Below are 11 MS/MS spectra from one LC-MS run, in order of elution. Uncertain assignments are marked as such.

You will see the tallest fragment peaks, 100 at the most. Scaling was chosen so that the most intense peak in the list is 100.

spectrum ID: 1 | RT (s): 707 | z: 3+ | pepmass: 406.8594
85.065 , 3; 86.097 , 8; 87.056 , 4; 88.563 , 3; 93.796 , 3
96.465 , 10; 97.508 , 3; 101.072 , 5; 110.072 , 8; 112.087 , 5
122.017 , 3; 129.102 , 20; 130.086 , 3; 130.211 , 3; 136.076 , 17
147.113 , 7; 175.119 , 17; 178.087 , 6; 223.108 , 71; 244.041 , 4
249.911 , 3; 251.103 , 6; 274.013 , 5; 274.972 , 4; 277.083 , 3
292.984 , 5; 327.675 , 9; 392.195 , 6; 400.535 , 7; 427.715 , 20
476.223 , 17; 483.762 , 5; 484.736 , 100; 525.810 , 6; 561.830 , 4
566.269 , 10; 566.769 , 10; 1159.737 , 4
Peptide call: SYNAEAHRDR, probability 95%
Mods: none
Calculated mass: 1217.5537 Da
Cleavages seen: 6 of 9
Measured neutral mass: 1217.556 Da
Ions assigned: 484.736 -> y8^2 | 223.108 -> a2 | 427.715 -> y7^2 | 136.076 -> Imm-Y | 175.119 -> y1 | 476.223 -> y8-NH3^2 | 566.769 -> y9^2+i | 566.269 -> y9^2 | 327.675 -> y5^2 | 110.072 -> Imm-H | 392.195 -> y6^2 | 251.103 -> b2 | 112.087 -> Imm-R-NH3 | 87.056 -> Imm-N

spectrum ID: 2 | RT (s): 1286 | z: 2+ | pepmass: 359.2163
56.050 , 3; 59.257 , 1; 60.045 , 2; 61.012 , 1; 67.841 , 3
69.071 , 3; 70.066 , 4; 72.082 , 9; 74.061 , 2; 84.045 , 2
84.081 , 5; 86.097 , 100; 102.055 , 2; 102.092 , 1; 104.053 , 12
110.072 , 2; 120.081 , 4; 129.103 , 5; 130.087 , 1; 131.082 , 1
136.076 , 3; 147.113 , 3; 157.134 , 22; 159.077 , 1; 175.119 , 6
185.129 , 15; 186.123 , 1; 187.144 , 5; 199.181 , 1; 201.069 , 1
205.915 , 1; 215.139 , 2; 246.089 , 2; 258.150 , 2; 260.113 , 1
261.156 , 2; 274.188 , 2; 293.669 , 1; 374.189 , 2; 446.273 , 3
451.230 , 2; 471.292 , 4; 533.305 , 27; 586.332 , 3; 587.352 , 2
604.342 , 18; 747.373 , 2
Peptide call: IASGTIR, probability 60%
Measured neutral mass: 716.418 Da
Ions assigned: 86.097 -> Imm-L/I | 533.305 -> y5 | 157.134 -> a2 | 604.342 -> y6 | 185.129 -> b2 | 175.119 -> y1 | 187.144 -> internal TI-CO | 586.332 -> y6-H2O | 446.273 -> y4 | 74.061 -> Imm-T | 215.139 -> internal TI | 258.150 -> y5-H2O^2 | 60.045 -> Imm-S | 159.077 -> internal AS | 293.669 -> y6-H2O^2 | 131.082 -> internal AS-CO

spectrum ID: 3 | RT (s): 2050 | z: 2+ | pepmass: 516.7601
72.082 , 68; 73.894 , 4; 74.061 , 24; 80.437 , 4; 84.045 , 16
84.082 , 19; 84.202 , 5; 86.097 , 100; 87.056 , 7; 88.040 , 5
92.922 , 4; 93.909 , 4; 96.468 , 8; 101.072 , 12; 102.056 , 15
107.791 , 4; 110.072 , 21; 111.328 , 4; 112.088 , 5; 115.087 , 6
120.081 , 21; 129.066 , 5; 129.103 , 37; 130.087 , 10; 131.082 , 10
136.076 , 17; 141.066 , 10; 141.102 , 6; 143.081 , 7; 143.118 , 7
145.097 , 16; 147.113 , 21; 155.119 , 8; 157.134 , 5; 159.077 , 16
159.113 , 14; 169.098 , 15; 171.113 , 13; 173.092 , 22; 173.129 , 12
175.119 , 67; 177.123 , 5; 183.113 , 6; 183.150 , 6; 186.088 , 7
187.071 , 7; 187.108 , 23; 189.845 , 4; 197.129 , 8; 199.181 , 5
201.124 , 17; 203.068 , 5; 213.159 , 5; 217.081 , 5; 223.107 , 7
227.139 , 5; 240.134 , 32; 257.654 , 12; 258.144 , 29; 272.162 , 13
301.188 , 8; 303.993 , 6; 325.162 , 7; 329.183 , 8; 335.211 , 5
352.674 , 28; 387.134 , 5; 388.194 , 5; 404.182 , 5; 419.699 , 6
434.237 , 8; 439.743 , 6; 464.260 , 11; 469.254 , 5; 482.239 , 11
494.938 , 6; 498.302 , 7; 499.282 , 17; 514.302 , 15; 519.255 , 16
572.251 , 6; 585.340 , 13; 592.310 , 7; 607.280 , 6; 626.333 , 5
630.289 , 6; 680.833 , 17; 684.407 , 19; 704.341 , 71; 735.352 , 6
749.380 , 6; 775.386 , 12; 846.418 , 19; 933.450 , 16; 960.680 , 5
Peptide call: VSAAPTAMER, probability 85%
Mods: none
Calculated mass: 1031.5070 Da
Cleavages seen: 6 of 9
Measured neutral mass: 1031.506 Da
Ions assigned: 704.341 -> y6 | 72.082 -> Imm-V | 175.119 -> y1 | 240.134 -> b3-H2O | 258.144 -> b3 | 352.674 -> y6^2 | 74.061 -> Imm-T | 187.108 -> b2 | 846.418 -> y8 | 84.045 -> Imm-E-H2O | 933.450 -> y9 | 169.098 -> b2-H2O | 102.056 -> Imm-E | 159.113 -> a2 | 775.386 -> y7 | 301.188 -> a4 | 329.183 -> b4 | 607.280 -> y5 | 388.194 -> y7^2 | 112.088 -> Imm-R-NH3

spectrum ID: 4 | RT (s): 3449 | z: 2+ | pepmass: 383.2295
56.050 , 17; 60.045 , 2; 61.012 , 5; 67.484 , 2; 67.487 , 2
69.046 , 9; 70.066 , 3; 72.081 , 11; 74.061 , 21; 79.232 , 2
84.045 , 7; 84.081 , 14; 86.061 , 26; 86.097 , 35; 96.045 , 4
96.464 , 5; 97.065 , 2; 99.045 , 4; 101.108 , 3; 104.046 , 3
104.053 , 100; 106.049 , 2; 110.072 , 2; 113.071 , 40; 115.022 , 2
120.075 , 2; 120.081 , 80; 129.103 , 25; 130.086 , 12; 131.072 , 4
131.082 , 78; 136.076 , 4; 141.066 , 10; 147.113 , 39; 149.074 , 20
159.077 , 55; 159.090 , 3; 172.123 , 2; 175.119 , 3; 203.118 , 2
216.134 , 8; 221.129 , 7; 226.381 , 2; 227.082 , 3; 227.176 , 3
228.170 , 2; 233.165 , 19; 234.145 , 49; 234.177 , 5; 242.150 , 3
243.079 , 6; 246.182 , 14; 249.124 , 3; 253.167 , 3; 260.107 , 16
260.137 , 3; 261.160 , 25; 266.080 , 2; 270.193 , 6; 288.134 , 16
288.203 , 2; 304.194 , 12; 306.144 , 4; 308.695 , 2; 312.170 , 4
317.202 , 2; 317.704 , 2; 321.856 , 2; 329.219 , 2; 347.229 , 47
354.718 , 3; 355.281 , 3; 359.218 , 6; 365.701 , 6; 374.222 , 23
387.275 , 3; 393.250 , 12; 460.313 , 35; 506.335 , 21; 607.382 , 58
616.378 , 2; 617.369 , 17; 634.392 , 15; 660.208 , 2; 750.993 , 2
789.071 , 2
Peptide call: GTFLLSK, probability 95%
Mods: none
Calculated mass: 764.4432 Da
Cleavages seen: 6 of 6
Measured neutral mass: 764.444 Da
Ions assigned: 120.081 -> Imm-F | 131.082 -> a2 | 607.382 -> y5 | 159.077 -> b2 | 234.145 -> y2 | 347.229 -> y3 | 147.113 -> y1 | 86.097 -> Imm-L/I | 460.313 -> y4 | 129.103 -> y1-H2O | 261.160 -> internal FL | 374.222 -> precursor-H2O^2 | 74.061 -> Imm-T | 233.165 -> internal FL-CO | 288.134 -> b3-H2O | 84.081 -> Imm-K-NH3 | 304.194 -> y5^2 | 130.086 -> y1-NH3 | 141.066 -> b2-H2O | 216.134 -> y2-H2O | 221.129 -> internal TF-CO | 306.144 -> b3 | 101.108 -> Imm-K | 227.176 -> internal LL | 354.718 -> y6^2 | 249.124 -> internal TF | 329.219 -> y3-H2O | 60.045 -> Imm-S

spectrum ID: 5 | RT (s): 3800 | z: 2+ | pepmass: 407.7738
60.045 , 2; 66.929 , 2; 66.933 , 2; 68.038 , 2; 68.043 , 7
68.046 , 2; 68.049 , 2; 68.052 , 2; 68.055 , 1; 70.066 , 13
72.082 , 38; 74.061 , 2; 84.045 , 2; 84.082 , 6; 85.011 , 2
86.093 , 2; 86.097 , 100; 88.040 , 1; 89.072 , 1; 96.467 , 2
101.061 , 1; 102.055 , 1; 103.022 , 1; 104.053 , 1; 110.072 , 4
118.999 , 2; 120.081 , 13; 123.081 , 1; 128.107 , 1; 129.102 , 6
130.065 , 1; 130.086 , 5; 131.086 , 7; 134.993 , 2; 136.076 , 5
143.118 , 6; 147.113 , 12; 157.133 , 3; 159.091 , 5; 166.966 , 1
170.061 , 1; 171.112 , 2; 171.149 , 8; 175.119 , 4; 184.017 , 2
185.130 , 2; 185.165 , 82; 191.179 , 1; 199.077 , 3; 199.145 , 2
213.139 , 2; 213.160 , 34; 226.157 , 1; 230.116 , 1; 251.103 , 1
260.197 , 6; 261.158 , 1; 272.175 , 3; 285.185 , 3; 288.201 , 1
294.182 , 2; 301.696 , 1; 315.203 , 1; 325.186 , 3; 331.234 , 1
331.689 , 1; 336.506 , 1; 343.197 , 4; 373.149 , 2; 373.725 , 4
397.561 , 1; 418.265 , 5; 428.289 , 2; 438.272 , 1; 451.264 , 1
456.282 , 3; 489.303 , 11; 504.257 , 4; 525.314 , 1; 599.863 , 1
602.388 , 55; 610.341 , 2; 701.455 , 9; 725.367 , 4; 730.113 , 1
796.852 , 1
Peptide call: LVLASALK, probability 98%
Mods: none
Calculated mass: 813.5324 Da
Cleavages seen: 7 of 7
Measured neutral mass: 813.533 Da
Ions assigned: 86.097 -> Imm-L/I | 185.165 -> a2 | 602.388 -> y6 | 72.082 -> Imm-V | 213.160 -> b2 | 147.113 -> y1 | 489.303 -> y5 | 701.455 -> y7 | 129.102 -> y1-H2O | 260.197 -> y2 | 84.082 -> Imm-K-NH3 | 418.265 -> y4 | 130.086 -> y1-NH3 | 343.197 -> internal LASA | 157.133 -> internal LA-CO | 185.130 -> internal LA | 60.045 -> Imm-S | 331.234 -> y3 | 230.116 -> internal ASA | 301.696 -> y6^2

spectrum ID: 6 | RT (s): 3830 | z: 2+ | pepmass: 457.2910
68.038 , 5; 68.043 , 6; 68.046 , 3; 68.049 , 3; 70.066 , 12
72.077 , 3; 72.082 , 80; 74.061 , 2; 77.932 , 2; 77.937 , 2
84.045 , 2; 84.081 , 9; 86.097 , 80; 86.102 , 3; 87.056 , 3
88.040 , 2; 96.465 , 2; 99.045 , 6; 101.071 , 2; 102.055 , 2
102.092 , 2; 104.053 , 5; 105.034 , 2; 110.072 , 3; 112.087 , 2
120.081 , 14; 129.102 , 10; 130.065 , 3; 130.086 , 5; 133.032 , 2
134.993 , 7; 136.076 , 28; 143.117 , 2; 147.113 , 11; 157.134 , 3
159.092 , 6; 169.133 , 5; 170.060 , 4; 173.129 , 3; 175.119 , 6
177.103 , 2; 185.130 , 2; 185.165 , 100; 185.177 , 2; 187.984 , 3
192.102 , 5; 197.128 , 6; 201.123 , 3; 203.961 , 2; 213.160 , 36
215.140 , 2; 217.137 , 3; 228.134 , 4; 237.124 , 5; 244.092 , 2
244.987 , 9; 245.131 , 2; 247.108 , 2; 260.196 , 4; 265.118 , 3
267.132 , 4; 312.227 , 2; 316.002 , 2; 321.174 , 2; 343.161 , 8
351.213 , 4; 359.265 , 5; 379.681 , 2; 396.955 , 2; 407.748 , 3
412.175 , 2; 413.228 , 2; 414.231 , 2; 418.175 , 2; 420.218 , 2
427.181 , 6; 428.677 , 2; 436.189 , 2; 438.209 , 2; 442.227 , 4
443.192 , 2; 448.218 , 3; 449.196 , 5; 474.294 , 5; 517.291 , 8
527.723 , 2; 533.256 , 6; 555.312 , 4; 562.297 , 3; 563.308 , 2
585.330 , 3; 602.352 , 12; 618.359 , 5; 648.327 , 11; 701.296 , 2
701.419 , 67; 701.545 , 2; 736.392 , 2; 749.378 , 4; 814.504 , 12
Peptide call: VIVQDVLK, probability 95%
Mods: none
Calculated mass: 912.5644 Da
Cleavages seen: 7 of 7
Measured neutral mass: 912.567 Da
Ions assigned: 185.165 -> a2 | 72.082 -> Imm-V | 86.097 -> Imm-L/I | 701.419 -> y6 | 213.160 -> b2 | 602.352 -> y5 | 814.504 -> y7 | 147.113 -> y1 | 129.102 -> y1-H2O | 84.081 -> Imm-K-NH3 | 343.161 -> internal VQD | 130.086 -> y1-NH3 | 474.294 -> y4 | 359.265 -> y3 | 351.213 -> y6^2 | 260.196 -> y2 | 442.227 -> internal VQDV | 228.134 -> internal VQ | 555.312 -> b5 | 585.330 -> y5-NH3 | 84.045 -> Imm-Q-NH3 | 244.092 -> internal QD | 88.040 -> Imm-D | 101.071 -> Imm-Q | 312.227 -> b3

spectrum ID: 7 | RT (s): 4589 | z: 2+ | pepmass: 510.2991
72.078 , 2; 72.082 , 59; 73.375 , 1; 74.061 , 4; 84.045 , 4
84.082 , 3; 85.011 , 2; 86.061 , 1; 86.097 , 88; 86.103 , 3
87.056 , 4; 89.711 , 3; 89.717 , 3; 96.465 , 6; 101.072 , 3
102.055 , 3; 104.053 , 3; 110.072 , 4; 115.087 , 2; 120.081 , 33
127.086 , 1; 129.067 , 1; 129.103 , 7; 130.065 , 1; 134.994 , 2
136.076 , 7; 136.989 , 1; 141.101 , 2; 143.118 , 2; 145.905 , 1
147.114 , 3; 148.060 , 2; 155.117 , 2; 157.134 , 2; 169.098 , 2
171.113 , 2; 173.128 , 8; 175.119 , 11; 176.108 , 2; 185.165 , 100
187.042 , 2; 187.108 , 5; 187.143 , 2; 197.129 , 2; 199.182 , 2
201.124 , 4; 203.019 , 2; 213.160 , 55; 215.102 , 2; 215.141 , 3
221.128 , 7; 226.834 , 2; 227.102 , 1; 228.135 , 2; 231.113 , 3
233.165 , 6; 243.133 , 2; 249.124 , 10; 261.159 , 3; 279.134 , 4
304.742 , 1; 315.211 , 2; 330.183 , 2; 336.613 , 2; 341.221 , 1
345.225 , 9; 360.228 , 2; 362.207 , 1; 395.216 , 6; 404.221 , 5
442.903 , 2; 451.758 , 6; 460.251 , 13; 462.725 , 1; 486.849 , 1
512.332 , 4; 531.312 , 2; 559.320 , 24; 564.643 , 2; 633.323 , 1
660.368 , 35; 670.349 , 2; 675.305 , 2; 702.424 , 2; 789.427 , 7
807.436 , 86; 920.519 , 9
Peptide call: VLFTVDAVR, probability 95%
Mods: none
Calculated mass: 1018.5811 Da
Cleavages seen: 7 of 8
Measured neutral mass: 1018.584 Da
Ions assigned: 185.165 -> a2 | 86.097 -> Imm-L/I | 807.436 -> y7 | 72.082 -> Imm-V | 213.160 -> b2 | 660.368 -> y6 | 120.081 -> Imm-F | 559.320 -> y5 | 460.251 -> y4 | 175.119 -> y1 | 249.124 -> internal FT | 345.225 -> y3 | 920.519 -> y8 | 173.128 -> internal TV-CO | 221.128 -> internal FT-CO | 789.427 -> y7-H2O | 233.165 -> internal LF-CO | 451.758 -> y8-H2O^2 | 395.216 -> y7-H2O^2 | 187.108 -> internal VD-CO | 404.221 -> y7^2 | 201.124 -> internal TV | 74.061 -> Imm-T | 261.159 -> internal LF | 231.113 -> internal FT-H2O | 143.118 -> internal AV-CO | 171.113 -> internal AV | 215.102 -> internal VD | 360.228 -> b3 | 362.207 -> internal LFT

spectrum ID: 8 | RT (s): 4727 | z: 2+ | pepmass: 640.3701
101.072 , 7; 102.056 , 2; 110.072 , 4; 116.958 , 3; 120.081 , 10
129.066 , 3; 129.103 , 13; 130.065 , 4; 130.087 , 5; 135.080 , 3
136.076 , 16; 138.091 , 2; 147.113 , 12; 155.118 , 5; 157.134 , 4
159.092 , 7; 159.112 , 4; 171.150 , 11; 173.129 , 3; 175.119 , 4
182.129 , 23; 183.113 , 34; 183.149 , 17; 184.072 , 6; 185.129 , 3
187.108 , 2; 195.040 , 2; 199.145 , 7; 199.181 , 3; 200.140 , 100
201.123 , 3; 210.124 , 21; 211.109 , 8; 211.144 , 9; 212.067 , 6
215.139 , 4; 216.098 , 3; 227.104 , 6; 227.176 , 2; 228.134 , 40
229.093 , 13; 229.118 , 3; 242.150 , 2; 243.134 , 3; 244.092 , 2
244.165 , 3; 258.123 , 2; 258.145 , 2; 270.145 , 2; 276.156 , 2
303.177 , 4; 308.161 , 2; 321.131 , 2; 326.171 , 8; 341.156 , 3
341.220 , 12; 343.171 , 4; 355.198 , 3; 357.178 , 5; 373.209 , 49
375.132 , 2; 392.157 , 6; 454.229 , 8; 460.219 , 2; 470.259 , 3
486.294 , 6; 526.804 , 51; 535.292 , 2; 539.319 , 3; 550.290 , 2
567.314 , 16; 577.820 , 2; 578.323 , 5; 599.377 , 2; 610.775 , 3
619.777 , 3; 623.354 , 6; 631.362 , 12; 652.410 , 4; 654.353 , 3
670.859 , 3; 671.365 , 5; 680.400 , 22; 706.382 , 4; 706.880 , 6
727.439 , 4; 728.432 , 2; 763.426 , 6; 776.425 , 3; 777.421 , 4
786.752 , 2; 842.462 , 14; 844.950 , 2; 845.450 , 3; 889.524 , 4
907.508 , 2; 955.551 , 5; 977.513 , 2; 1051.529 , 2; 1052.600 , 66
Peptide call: QVPIDQLIPEK, probability 99%
Mods: none
Calculated mass: 1278.7184 Da
Cleavages seen: 9 of 10
Measured neutral mass: 1278.726 Da
Ions assigned: 200.140 -> a2 | 1052.600 -> y9 | 526.804 -> y9^2 | 373.209 -> y3 | 228.134 -> b2 | 680.400 -> internal PIDQLI | 210.124 -> b2-H2O | 183.149 -> internal PI-CO | 567.314 -> internal PIDQL | 842.462 -> y7 | 129.103 -> y1-H2O | 147.113 -> y1 | 631.362 -> precursor-H2O^2 | 211.144 -> internal PI | 454.229 -> internal PIDQ | 211.109 -> b2-NH3 | 326.171 -> internal PID | 101.072 -> a1 | 486.294 -> y4 | 227.104 -> internal PE | 130.087 -> y1-NH3 | 357.178 -> internal IDQ | 955.551 -> y8 | 777.421 -> b7-NH3 | 889.524 -> b8-H2O | 727.439 -> y6 | 201.123 -> internal ID-CO | 216.098 -> internal DQ-CO | 355.198 -> y3-H2O | 229.118 -> internal ID | 199.181 -> internal LI-CO | 470.259 -> internal IDQL | 776.425 -> b7-H2O | 308.161 -> b3-NH3 | 102.056 -> Imm-E | 599.377 -> y5 | 276.156 -> y2 | 258.145 -> y2-H2O | 242.150 -> internal QL | 244.092 -> internal DQ | 535.292 -> b5-H2O | 227.176 -> internal LI

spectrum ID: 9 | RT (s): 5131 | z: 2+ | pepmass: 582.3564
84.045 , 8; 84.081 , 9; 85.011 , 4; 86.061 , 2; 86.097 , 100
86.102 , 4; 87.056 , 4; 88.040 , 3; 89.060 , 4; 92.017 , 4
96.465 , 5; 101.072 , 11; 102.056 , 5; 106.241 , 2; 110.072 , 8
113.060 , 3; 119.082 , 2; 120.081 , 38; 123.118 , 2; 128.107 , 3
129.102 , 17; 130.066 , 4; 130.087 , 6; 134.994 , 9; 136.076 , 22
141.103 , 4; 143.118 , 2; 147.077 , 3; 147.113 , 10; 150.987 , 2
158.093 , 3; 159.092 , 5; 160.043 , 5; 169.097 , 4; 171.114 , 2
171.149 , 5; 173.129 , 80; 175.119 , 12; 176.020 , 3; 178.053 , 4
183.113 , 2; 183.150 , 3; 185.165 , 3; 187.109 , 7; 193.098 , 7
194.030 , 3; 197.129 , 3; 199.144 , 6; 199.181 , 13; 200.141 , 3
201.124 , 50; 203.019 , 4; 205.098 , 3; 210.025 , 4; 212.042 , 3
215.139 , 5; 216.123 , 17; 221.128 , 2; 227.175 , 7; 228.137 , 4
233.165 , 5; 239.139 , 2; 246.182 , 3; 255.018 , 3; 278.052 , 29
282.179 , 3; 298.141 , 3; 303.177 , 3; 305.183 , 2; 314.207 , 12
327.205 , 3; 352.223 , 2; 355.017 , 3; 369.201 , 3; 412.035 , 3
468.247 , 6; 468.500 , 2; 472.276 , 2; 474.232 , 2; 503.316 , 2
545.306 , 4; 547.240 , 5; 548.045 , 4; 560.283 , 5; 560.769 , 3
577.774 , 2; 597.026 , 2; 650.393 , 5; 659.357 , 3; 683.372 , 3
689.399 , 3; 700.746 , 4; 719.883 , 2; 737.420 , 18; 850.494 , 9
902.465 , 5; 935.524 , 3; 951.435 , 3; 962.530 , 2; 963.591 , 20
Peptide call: TVLLSFGSIVK, probability 95%
Mods: none
Calculated mass: 1162.6962 Da
Cleavages seen: 7 of 10
Measured neutral mass: 1162.698 Da
Ions assigned: 86.097 -> Imm-L/I | 173.129 -> a2 | 201.124 -> b2 | 120.081 -> Imm-F | 963.591 -> y9 | 737.420 -> y7 | 129.102 -> y1-H2O | 199.181 -> internal LL-CO | 314.207 -> b3 | 147.113 -> y1 | 850.494 -> y8 | 84.081 -> Imm-K-NH3 | 227.175 -> internal LL | 130.087 -> y1-NH3 | 650.393 -> y6 | 205.098 -> internal FG | 246.182 -> y2 | 183.113 -> b2-H2O | 503.316 -> y5

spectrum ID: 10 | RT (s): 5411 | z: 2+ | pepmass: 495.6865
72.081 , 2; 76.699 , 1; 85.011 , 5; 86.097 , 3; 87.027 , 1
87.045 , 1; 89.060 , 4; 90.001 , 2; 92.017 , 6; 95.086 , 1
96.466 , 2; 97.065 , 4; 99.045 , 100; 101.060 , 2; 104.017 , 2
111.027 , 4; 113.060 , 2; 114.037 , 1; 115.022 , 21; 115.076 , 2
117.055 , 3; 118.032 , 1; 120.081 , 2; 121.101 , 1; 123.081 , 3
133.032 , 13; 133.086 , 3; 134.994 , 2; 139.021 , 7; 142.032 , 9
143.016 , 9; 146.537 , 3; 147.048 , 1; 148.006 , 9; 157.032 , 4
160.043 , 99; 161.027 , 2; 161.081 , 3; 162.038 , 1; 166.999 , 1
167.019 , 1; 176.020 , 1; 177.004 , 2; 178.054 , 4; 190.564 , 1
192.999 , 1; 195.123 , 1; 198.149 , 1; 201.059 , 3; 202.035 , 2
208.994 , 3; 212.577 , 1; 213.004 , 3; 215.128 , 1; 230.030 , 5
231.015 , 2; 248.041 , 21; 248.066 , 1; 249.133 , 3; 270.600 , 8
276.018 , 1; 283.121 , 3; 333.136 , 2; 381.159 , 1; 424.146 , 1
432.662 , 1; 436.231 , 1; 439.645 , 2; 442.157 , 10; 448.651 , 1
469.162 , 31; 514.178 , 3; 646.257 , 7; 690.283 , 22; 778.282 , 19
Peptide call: not identified
Measured neutral mass: 989.358 Da

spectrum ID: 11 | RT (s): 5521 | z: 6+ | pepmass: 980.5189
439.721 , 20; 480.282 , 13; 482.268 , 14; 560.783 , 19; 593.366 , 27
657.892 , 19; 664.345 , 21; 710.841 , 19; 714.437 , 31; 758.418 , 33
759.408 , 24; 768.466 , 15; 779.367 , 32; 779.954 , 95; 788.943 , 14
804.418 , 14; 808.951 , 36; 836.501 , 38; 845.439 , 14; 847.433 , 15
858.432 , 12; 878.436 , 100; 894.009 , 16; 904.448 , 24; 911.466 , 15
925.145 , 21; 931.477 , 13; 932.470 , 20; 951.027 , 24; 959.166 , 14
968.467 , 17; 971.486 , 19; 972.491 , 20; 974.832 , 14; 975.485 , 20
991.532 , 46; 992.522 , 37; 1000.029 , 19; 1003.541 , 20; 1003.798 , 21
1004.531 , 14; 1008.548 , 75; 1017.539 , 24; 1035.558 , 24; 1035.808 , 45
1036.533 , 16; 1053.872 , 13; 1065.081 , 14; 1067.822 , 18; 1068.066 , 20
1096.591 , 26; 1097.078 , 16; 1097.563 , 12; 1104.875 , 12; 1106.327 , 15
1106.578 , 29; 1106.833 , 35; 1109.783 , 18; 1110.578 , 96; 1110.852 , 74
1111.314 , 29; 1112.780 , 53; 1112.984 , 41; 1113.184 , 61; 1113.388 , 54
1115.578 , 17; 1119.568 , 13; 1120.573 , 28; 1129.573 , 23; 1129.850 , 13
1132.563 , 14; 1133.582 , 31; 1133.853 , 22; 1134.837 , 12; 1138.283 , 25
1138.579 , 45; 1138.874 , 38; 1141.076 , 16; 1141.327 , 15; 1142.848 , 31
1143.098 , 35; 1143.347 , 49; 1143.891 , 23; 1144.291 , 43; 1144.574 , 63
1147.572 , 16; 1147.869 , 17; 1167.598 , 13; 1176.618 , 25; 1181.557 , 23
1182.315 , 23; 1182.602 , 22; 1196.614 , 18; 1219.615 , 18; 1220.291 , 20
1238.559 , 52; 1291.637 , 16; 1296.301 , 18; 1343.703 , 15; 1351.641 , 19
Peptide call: no confident match
Measured neutral mass: 5877.070 Da

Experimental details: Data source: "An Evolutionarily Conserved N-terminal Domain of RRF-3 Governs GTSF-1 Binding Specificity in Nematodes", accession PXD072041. Species listed for the study: Caenorhabditis briggsae and Pristionchus pacificus. Recorded for this sample: material: whole animals (gravid adults); genotype: wild type; treatment: IgG control (rabbit IgG); time: adult; extract: immunoprecipitation. Enzyme used for proteolysis: trypsin. Run on Q Exactive Plus, fragmented with HCD.